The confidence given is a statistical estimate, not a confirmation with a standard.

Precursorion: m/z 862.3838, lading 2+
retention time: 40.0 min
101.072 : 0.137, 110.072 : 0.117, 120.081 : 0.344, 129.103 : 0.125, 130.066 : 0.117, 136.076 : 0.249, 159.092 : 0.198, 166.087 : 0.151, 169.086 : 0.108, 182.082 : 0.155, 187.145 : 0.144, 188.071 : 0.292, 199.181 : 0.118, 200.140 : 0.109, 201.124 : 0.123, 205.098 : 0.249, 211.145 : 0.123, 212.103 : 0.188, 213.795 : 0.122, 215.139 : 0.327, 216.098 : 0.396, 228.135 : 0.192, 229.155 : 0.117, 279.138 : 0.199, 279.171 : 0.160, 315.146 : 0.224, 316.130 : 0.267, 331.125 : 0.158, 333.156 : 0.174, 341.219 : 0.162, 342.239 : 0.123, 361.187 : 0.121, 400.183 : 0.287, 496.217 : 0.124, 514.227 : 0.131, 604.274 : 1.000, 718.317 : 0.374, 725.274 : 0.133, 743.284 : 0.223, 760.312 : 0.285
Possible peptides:
1. TNDTDNVFVNPSSQW (99%)
Mass error: +2.6 ppm; Backbone bonds with an ion: 7 of 14; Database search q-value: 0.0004; Neutral mass: 1722.753 Da; Peptide ends: one end was not made by the enzyme
Identified fragments: 101.072 imm. Q, 120.081 imm. F, 159.092 imm. W, 205.098 y(1), 212.103 internal NP, 216.098 b(2), 315.146 y(2)-H2O, 316.130 y(2)-NH3, 331.125 b(3), 333.156 y(2), 361.187 internal NVF, 400.183 internal PSSQ, 604.274 y(5), 718.317 y(6), 743.284 b(7)-NH3, 760.312 b(7)

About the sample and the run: Source organism: Legionella pneumophila. The digestion used trypsin. Instrument: Q Exactive, HCD.